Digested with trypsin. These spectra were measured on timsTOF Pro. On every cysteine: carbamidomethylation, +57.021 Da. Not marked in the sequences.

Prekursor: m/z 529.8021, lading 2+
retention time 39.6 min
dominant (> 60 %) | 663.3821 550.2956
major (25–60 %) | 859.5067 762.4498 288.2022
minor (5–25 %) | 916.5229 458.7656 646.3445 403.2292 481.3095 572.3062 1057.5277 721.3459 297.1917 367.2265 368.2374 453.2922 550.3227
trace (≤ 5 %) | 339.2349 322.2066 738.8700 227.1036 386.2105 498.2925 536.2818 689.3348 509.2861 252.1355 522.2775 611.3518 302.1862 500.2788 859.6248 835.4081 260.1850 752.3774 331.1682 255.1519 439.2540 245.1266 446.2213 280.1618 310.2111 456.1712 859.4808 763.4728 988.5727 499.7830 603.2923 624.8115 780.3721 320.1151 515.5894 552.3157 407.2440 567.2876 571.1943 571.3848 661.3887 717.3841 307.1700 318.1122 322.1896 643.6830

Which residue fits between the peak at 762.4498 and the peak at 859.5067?
The match is proline (P): gap 97.0569, residue mass 97.0528.

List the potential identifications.
AAGPVLFDLR
Confidence: 0.99

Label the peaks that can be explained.
663.3821 (y(5)) | 550.2956 (y(4)) | 859.5067 (y(7)) | 762.4498 (y(6)) | 288.2022 (y(2)) | 916.5229 (y(8)) | 458.7656 (y(8)++) | 403.2292 (y(3)) | 572.3062 (int. PVLFD) | 310.2111 (int. PVL)

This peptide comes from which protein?
Conserved hypothetical membrane protein (CCNA_02921, A0A0H3CBS8), residues 208 to 217.